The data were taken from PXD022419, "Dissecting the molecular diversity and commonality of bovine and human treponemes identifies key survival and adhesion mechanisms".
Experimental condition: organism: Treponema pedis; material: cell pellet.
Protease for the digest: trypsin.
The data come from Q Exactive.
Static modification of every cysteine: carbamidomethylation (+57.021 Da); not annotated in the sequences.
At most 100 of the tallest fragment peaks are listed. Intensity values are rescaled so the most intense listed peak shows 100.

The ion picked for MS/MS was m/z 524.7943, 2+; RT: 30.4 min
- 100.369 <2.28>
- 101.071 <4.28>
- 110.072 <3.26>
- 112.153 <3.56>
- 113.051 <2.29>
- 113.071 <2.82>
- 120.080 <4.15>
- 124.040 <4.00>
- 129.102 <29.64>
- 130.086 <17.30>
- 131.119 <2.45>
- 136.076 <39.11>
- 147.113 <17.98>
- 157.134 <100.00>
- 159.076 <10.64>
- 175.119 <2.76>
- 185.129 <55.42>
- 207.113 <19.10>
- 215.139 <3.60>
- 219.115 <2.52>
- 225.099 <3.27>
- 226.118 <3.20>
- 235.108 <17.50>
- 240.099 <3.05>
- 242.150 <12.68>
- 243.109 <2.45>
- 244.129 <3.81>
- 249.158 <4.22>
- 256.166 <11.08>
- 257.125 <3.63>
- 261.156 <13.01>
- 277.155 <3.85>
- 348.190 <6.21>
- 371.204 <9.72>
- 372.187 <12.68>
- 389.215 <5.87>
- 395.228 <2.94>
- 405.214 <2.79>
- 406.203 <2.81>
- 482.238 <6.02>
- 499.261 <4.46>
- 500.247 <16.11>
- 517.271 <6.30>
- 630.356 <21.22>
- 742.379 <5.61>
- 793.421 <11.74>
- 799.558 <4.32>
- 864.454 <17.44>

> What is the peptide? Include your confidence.
1) ALAYLQQNK (firm)

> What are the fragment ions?
y1 +K	147.11
y2 +N	261.16
y3 +Q	389.22
y4 +Q	517.27
y5 +L	630.36
y6 +Y	793.42
y7 +A	864.45
b2 +AL	185.13
b3 +A	256.17
y1-H2O	129.10
y1-NH3	130.09
y2-NH3	244.13
y3-H2O	371.20
y3-NH3	372.19
y4-H2O	499.26
y4-NH3	500.25
a2	157.13
AY-CO internal	207.11
AY internal	235.11
LQ internal	242.15
QN internal	243.11
YL-CO internal	249.16
QQ internal	257.13
YL internal	277.16
LAY internal	348.19
YLQ internal	405.21
Q immonium	101.07
Y immonium	136.08